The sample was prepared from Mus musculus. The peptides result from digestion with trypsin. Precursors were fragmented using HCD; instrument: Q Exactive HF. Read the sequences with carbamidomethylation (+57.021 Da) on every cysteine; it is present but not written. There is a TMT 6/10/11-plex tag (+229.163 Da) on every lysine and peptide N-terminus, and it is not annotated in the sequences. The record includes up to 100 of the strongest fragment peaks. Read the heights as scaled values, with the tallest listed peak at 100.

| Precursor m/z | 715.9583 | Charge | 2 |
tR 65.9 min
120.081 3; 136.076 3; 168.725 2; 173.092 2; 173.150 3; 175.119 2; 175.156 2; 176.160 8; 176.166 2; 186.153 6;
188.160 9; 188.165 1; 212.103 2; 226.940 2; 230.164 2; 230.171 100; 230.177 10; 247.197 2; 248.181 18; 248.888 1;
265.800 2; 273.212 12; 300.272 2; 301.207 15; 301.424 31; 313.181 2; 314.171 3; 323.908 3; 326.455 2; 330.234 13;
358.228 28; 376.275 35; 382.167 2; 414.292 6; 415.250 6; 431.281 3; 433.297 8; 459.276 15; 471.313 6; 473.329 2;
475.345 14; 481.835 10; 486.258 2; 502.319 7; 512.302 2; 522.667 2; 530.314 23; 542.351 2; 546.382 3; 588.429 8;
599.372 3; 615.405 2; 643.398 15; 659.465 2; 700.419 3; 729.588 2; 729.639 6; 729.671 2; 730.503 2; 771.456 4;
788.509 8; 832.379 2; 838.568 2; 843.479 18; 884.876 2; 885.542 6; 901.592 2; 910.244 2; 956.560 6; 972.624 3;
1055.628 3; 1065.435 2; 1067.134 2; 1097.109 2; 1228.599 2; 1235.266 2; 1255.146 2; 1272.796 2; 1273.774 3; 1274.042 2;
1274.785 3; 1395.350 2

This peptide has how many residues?
9 residues.

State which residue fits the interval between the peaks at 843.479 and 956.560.
Taking the difference yields 113.081, in agreement with leucine or isoleucine (L/I), residue mass 113.084.

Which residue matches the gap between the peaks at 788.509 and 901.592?
The difference is 113.083, which corresponds to leucine or isoleucine (L/I), residue mass 113.084.

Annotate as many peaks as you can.
y1 (376.28), y2 (475.35), y3 (588.43), y5 (788.51), y6 (901.59), y7 (972.62), b1 (358.23), b2 (459.28), b3 (530.31), b4 (643.40), b6 (843.48), b7 (956.56), b8 (1055.63), b3-18 (512.30), a1 (330.23), a2 (431.28), a3 (502.32), a4 (615.41), internal LAE (314.17), tag ion (230.17)

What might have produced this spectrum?
QTALAELVK
Chance of being right: 0.90

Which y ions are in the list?
y1, y2, y3, y5, y6 and y7.